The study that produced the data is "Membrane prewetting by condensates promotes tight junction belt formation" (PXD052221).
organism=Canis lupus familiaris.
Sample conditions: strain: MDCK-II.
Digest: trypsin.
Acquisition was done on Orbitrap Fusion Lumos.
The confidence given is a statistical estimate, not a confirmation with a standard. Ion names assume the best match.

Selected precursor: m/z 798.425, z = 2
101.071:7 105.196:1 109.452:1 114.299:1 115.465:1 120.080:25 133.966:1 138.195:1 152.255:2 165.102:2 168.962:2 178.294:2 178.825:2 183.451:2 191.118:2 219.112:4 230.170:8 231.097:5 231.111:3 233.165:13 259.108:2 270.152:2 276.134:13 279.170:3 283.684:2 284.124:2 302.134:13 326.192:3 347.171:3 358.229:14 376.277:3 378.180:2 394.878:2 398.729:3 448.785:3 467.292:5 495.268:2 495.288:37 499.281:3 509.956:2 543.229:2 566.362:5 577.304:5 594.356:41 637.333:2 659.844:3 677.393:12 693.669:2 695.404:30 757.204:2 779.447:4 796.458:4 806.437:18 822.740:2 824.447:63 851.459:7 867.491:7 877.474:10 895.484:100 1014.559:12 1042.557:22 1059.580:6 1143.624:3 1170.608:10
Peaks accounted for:
- y2 +LF, 279.170
- b1 +(+229.16)-Q, 358.229
- b2 +H, 495.288
- b3 +V, 594.356
- b4 +T, 695.404
- b5 +E, 824.447
- b6 +A, 895.484
- b7 +F, 1042.557
- b8 +Q, 1170.608
- b4-H2O, 677.393
- b5-H2O, 806.437
- b6-H2O, 877.474
- a2, 467.292
- a3, 566.362
- a6, 867.491
- a7, 1014.559
- internal AF-CO, 191.118
- internal AF, 219.112
- internal TE, 231.097
- internal FQ, 276.134
- internal TEA-H2O, 284.124
- internal TEA, 302.134
- internal AFQ, 347.171
- immonium Q, 101.071
- immonium F, 120.080
- intact tag, 230.170
Sequences that fit:
#1 (+229.16)-QHVTEAFQFLF (99%)
Calculated monoisotopic mass: 1594.8347 Da
Bonds covered: 9 of 10
Order taken from the database: L10-F11